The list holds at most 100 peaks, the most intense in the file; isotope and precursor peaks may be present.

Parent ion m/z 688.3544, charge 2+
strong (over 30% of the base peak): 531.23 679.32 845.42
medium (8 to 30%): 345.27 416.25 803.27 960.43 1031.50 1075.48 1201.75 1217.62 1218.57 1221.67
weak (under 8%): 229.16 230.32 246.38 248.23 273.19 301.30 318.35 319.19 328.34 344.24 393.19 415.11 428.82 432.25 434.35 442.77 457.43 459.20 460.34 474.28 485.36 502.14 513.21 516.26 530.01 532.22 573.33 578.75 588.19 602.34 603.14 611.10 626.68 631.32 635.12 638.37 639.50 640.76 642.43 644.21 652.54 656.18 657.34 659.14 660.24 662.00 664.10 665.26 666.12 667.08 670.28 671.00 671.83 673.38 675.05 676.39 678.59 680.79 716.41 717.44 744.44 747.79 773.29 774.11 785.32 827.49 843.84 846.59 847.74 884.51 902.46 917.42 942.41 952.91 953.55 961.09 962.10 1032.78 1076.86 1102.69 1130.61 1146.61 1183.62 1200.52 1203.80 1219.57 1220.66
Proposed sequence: [TMT6plex]-ADDGAGSVEVAR
Posterior probability: 99%
Mods: a TMT 6/10/11-plex tag on the N-terminus | Formula: C53[13C]4H95N16[15N]O22 | Theoretical neutral mass: 1374.6942 Da | Precursor mass error: +0.0 ppm | Intensity explained: 66% | Bond coverage: 11 of 11 | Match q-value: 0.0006 | Peptide ends: one end was not made by the enzyme | Residues the ladder does not order: none
Fragment ions:
* 229.16 = y2-NH3
* 273.19 = a1
* 301.30 = b1
* 345.27 = y3
* 416.25 = b2
* 474.28 = y4
* 531.23 = b3
* 532.22 = b3 M+1
* 588.19 = b4
* 631.32 = a5
* 679.32 = parent-H2O^2+
* 716.41 = b6
* 717.44 = y7
* 785.32 = b7-H2O
* 803.27 = b7
* 827.49 = y9-H2O
* 845.42 = y9
* 846.59 = y9 M+1
* 884.51 = b8-H2O
* 902.46 = b8
* 942.41 = y10-H2O
* 960.43 = y10
* 1031.50 = b9
* 1075.48 = y11
* 1130.61 = b10
* 1201.75 = b11

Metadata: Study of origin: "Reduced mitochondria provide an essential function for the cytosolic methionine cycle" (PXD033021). The specimen is from Paratrimastix pyriformis. Sample details: material: cells; tmt channels: differential centrifugation subcellular fractions (LOPIT). Protease: trypsin. Precursors were fragmented using CID; instrument: Orbitrap Fusion. Expect fragment mass errors of up to 0.5 m/z.